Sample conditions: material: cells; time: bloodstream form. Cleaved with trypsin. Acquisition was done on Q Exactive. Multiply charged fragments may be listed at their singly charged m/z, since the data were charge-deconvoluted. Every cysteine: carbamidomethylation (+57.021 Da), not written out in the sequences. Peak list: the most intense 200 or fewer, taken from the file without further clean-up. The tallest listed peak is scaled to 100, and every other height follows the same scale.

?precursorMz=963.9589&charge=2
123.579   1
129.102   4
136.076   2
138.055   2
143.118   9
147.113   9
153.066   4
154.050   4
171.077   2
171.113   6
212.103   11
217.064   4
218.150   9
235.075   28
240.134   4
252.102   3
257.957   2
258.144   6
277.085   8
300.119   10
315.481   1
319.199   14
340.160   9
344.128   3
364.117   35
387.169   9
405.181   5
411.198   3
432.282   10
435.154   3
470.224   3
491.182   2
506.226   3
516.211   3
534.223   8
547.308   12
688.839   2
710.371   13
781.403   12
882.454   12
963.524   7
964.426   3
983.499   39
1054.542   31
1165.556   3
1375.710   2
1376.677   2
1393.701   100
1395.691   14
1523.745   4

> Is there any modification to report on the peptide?
Yes, the peptide bears oxidation on M4.

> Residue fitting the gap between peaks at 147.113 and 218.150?
The step is 71.037; alanine (A) has residue mass 71.037 and matches it.

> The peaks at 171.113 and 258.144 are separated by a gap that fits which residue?
Subtraction gives 87.031, which matches the residue mass of serine (S) (87.032).

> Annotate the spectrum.
y1 147.113, y2 218.150, y3 319.199, y4 432.282, y5 547.308, y6 710.371, y7 781.403, y8 882.454, y9 983.499, y10 1054.542, y13 1393.701, b2 171.113, b3 258.144, b4 405.181, b5 534.223, y1-H2O 129.102, y13-NH3 1376.677, y13-NH3^2+ 688.839, b3-H2O 240.134, b4-H2O 387.169, b5-CH4SO 470.224, b5-H2O 516.211, a2 143.118, a5 506.226, internal PN 212.103, internal SM(ox)-H2O 217.064, internal SM(ox) 235.075, internal M(ox)E 277.085, internal PNQ 340.160, internal SM(ox)E 364.117, internal PNQA 411.198, Y immonium 136.076

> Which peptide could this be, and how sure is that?
AVSM(ox)EPNQATTAYDLTAK [99%]

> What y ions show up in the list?
y1, y2, y3, y4, y5, y6, y7, y8, y9, y10 and y13.

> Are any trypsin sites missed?
None were missed.

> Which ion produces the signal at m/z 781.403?
You are looking at y7 at m/z 781.403, which corresponds to the last 7 residues (AYDLTAK), charge 1+.